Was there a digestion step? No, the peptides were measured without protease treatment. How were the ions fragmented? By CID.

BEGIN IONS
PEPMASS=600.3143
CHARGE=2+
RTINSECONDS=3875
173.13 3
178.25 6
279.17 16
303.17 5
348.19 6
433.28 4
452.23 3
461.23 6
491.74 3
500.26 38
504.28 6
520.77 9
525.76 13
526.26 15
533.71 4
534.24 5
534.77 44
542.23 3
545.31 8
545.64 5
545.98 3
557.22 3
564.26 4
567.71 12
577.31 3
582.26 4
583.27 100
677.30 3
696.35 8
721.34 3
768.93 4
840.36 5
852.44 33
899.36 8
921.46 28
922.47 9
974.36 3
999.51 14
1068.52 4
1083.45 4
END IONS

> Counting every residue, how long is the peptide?
Number of residues: 10.

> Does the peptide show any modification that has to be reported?
No modifications to list.

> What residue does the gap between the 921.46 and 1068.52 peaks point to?
That is a gap of 147.06, so it matches phenylalanine (F) (residue mass 147.07).

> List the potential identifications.
SLFPHNPQFI
Probability: 0.99
Competing matches: -

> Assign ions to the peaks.
a_2 173.13
y_2 279.17
b_3 348.19
b_8-H2O++ 452.23
b_8++ 461.23
y_8-NH3++ 491.74
y_8++ 500.26
y_4 504.28
b_9-H2O++ 525.76
b_9-NH3++ 526.26
b_9++ 534.77
b_6 696.35
int PHNPQF 721.34
y_7 852.44
b_8 921.46
y_8 999.51
b_9 1068.52

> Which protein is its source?
Ribosome production factor 1 (RPF1, Q9H9Y2), residues 265 to 274.

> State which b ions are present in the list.
b3, b6, b8 and b9.

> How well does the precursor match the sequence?
The calculated value is m/z 600.3140, and the resulting error is +0.5 ppm.